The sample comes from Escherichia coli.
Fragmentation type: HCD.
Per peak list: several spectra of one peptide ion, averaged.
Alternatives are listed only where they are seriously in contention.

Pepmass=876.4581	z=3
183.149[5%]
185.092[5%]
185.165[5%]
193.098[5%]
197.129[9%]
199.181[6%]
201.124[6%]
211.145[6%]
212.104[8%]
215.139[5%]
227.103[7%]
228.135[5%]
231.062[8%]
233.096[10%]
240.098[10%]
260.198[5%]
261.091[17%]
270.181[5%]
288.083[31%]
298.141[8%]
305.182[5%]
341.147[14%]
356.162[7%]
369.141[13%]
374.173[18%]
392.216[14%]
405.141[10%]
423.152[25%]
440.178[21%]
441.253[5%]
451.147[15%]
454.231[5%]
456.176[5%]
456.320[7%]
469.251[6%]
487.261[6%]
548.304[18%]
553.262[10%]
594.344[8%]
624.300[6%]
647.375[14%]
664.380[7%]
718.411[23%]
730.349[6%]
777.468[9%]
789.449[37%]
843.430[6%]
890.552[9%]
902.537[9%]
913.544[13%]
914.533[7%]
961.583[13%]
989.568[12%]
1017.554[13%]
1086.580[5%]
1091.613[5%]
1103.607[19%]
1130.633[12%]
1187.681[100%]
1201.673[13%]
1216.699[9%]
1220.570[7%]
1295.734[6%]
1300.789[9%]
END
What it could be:
- EMLIADGIDPNELLNSLAAVK[Formyl]SGTK	98%
Modified residues: formylation on K21
Share of listed intensity explained: 35%
Backbone bonds with an ion: 15 of 24
Source protein: DNA-binding protein H-NS (hns, P0ACF8)
Protein positions: 63-87
Order not shown by the fragments: E1-M2, A5-G7, D9-L13, G23-K25
Ions assigned:
233.096	a2
261.091	b2
305.182	y3
341.147	internal PNE
356.162	b3-H2O
374.173	b3
392.216	y4
454.231	internal PNEL
456.176	internal DPNE
469.251	b4-H2O
487.261	b4
548.304	y5
647.375	y6
718.411	y7
730.349	b7
789.449	y8
843.430	b8
902.537	y9
989.568	y10
1086.580	y11-NH3
1103.607	y11
1216.699	y12